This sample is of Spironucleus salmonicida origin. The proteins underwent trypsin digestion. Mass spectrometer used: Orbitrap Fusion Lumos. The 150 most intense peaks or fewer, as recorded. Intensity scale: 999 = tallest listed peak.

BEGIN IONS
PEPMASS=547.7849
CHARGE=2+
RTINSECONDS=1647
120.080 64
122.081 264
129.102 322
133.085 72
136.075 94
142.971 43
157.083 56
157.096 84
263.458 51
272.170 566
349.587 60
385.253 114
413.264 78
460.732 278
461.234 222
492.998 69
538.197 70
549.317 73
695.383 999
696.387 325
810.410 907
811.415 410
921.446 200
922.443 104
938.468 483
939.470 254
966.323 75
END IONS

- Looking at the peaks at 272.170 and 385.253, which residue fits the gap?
  The gap amounts to 113.083; the matching residue is leucine or isoleucine (L/I) at residue mass 113.084.

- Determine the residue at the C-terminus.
  That is arginine (R).

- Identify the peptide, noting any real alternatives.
  GVQDFYIPR
Chance of being right: 0.99
Close rivals: none

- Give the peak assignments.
  120.080 imm. F, 129.102 a2, 136.075 imm. Y, 157.096 b2, 272.170 y2, 385.253 y3, 460.732 y7-H2O^2, 461.234 y7-H2O^2 13C, 695.383 y5, 696.387 y5 13C, 810.410 y6, 811.415 y6 13C, 921.446 y7-NH3, 922.443 y7-NH3 13C, 938.468 y7, 939.470 y7 13C

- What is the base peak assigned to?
  Peak m/z 695.383 -> y5: the last 5 residues (FYIPR), charge 1+.

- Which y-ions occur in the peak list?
  y2, y3, y5, y6 and y7.